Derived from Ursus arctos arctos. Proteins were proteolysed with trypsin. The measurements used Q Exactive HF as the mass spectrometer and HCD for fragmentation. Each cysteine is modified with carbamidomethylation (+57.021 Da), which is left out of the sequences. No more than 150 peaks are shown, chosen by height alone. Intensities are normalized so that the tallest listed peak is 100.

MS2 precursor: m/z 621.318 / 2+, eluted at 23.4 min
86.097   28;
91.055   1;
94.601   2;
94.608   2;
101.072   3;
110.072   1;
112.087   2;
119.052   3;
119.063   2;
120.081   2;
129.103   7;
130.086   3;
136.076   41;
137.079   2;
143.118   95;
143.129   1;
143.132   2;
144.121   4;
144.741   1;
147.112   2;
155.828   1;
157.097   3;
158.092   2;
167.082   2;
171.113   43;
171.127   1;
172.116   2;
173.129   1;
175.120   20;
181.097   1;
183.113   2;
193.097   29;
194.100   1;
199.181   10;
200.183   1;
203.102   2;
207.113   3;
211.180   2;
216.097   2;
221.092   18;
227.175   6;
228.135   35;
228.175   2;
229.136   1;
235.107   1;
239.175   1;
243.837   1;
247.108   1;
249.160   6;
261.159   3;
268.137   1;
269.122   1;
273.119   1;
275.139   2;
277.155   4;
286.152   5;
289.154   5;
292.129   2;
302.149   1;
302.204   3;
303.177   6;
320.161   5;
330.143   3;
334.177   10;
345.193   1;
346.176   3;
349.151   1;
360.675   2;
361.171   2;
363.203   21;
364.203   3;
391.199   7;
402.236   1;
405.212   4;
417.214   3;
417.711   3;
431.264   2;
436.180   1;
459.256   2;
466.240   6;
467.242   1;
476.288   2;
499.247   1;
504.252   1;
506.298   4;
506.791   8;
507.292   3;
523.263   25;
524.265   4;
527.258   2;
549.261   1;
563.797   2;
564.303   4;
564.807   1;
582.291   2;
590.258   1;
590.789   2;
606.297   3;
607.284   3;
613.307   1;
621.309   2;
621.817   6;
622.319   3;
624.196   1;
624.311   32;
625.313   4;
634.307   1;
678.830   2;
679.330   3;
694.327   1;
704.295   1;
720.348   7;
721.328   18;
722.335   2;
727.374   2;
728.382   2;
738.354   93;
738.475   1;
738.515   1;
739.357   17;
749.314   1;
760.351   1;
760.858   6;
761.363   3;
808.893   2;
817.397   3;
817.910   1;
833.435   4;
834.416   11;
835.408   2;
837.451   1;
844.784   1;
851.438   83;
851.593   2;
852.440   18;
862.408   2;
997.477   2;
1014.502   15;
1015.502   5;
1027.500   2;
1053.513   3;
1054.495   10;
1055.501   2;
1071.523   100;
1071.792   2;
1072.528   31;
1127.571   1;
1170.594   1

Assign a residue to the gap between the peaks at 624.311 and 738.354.
Gap of 114.043 observed, consistent with residue mass 114.043 for asparagine (N).

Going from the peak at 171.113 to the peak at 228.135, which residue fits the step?
Gap 57.022: glycine (G), residue mass 57.021.

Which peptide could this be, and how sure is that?
AVGYLNTGYQR [0.99]

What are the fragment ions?
  86.10 L/I immonium
  101.07 Q immonium
  112.09 R-NH3 immonium
  129.10 int. VG-CO
  136.08 Y immonium
  137.08 Y immonium M+1
  143.12 a2
  144.12 a2 M+1
  157.10 int. VG
  158.09 y1-NH3
  171.11 b2
  172.12 b2 M+1
  175.12 y1
  193.10 int. GY-CO
  194.10 int. GY-CO M+1
  216.10 int. NT
  221.09 int. GY
  228.14 b3
  229.14 b3 M+1
  249.16 int. YL-CO
  273.12 int. NTG
  277.16 int. YL
  286.15 y2-NH3
  292.13 int. YQ
  303.18 y2
  320.16 int. VGY
  334.18 int. GYL
  349.15 int. GYQ
  360.68 y6-H2O++
  361.17 y6-NH3++
  363.20 a4
  364.20 a4 M+1
  391.20 b4
  417.21 y7-H2O++
  436.18 int. NTGY
  466.24 y3
  467.24 y3 M+1
  499.25 y8-NH3++
  523.26 y4
  524.27 y4 M+1
  527.26 y9-H2O++
  606.30 y5-H2O
  607.28 y5-NH3
  624.31 y5
  625.31 y5 M+1
  720.35 y6-H2O
  721.33 y6-NH3
  722.34 y6-NH3 M+1
  738.35 y6
  739.36 y6 M+1
  833.44 y7-H2O
  834.42 y7-NH3
  851.44 y7
  852.44 y7 M+1
  997.48 y8-NH3
  1014.50 y8
  1015.50 y8 M+1
  1053.51 y9-H2O
  1054.50 y9-NH3
  1055.50 y9-NH3 M+1
  1071.52 y9
  1072.53 y9 M+1
  1170.59 y10